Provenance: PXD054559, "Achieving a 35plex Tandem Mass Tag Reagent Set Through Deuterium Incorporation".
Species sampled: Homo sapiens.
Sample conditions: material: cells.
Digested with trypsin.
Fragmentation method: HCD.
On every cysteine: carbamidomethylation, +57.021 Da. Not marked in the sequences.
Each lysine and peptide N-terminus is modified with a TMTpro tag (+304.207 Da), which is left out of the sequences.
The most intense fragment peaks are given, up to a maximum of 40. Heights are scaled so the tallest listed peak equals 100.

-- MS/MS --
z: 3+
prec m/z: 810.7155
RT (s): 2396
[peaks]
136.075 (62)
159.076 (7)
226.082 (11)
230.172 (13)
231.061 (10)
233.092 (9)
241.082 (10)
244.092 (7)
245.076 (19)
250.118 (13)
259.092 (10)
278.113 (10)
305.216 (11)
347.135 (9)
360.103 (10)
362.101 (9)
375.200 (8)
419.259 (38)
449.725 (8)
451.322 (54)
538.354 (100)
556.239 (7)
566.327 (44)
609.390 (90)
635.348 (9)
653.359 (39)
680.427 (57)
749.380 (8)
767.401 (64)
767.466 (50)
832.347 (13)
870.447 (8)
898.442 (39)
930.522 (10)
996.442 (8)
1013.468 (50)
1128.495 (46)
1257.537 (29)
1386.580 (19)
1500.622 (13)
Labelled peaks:
mz,ion
451.32,y1 +K
538.35,y2 +S
609.39,y3 +A
680.43,y4 +A
767.47,y5 +S
930.52,y6 +Y
419.26,b1 +N
566.33,b2 +F
653.36,b3 +S
767.40,b4 +N
898.44,b5 +M
1013.47,b6 +D
1128.50,b7 +D
1257.54,b8 +E
1386.58,b9 +E
1500.62,b10 +N
635.35,b3-H2O
996.44,b6-NH3
870.45,a5
159.08,SA internal
226.08,EN-H2O internal
231.06,DD internal
241.08,EE-H2O internal
244.09,EN internal
245.08,DE internal
250.12,NY-CO internal
259.09,EE internal
278.11,NY internal
360.10,DDE internal
362.10,MDD internal
136.08,Y immonium
305.22,tag ion
Peptide candidates:
#1 NFSNMDDEENYSAASK: 99%
Theoretical neutral mass: 2429.1302 Da
Mass error: -2.3 ppm
Share of listed intensity explained: 93%
Bonds covered: 15 of 15
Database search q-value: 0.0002
From protein: Centromere/kinetochore protein zw10 homolog (ZW10, O43264)
Residues: 609-624
Organism: Homo sapiens
Order taken from the database: none